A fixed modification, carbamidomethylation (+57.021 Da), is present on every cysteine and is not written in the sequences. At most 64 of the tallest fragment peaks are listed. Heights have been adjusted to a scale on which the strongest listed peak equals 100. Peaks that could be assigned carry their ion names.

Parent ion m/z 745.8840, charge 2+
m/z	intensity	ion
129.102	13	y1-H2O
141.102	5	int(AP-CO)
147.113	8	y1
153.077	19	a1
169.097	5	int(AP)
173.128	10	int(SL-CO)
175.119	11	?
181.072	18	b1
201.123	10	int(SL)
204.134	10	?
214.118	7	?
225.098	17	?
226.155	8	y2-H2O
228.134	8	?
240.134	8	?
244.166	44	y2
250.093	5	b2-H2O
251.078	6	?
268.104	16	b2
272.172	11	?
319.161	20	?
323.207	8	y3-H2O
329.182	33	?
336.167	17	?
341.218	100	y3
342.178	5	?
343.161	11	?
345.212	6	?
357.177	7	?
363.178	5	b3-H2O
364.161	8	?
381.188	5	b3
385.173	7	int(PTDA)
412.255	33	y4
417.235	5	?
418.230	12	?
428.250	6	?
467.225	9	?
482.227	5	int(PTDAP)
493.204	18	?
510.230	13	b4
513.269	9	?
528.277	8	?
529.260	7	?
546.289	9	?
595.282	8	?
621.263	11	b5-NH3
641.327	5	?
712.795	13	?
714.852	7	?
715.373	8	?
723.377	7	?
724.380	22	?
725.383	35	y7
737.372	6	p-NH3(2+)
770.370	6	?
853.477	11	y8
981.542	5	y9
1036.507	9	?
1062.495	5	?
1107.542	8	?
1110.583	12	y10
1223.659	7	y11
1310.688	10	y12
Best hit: [Carbamyl]-HSLEQKPTDAPPK
How sure: almost certain
Modifications: carbamylation on the N-terminus; Molecular formula: C64H103N19O22; Theoretical neutral mass: 1489.7525 Da; Precursor error: +0.6 ppm; Matched intensity: 54%; Bonds covered: 10 of 12; Neutral mass: 1489.753 Da; Stretches of unproven order: P7-D9

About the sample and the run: In terms of species, the sample is from Homo sapiens. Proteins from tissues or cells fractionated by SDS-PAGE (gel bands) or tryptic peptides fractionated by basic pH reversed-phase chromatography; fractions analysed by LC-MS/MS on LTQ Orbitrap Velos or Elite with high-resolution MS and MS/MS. Sample details: clinical group: histologically normal; time: adult; material: monocytes; extract: basic reversed-phase peptide fractionation; method: basic reversed-phase fractionation, LTQ Orbitrap Elite; fraction: 11. Cleaved with trypsin. Fragment ions were generated by HCD.